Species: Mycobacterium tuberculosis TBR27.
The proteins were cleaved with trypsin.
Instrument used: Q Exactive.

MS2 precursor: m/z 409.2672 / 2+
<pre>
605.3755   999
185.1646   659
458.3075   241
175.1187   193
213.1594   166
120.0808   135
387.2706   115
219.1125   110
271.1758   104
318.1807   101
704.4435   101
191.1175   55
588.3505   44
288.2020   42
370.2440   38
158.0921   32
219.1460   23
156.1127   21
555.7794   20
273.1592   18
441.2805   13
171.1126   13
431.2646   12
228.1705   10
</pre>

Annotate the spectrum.
120.0808: F immonium, 158.0921: y1-NH3, 171.1126: internal AV, 175.1187: y1, 185.1646: a2, 191.1175: internal FA-CO, 213.1594: b2, 219.1125: internal FA, 271.1758: y2-NH3, 288.2020: y2, 318.1807: internal VFA, 370.2440: y3-NH3, 387.2706: y3, 431.2646: b4, 441.2805: y4-NH3, 458.3075: y4, 588.3505: y5-NH3, 605.3755: y5, 704.4435: y6

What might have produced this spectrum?
LVFAVLR - 0.99